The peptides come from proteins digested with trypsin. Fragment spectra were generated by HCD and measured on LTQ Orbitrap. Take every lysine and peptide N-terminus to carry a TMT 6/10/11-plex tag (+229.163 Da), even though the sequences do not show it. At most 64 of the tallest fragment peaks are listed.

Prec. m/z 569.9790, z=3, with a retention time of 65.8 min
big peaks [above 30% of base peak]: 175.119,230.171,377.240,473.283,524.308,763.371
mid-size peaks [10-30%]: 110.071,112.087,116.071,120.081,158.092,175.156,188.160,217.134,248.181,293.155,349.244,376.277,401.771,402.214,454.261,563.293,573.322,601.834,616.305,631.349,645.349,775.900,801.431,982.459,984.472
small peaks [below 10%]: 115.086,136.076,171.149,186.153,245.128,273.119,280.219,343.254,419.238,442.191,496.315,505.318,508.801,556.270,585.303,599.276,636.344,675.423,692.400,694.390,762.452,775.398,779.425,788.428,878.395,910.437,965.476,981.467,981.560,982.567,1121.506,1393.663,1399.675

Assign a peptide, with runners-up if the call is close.
KGWDAEGSPFR [0.99]

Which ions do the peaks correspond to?
R-NH3 immonium	112.087
F immonium	120.081
y(1)-NH3	158.092
y(1)	175.119
tag ion	230.171
y(4)-NH3(2+)	245.128
y(3)-NH3	402.214
y(3)	419.238
b(4)(2+)	473.283
b(5)(2+)	508.801
y(5)	563.293
b(6)(2+)	573.322
b(7)(2+)	601.834
b(8)-H2O(2+)	636.344
b(8)(2+)	645.349
y(7)	763.371
y(8)	878.395
y(10)	1121.506

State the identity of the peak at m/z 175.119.
m/z 175.119 is y(1): the last residue (R), charge 1+.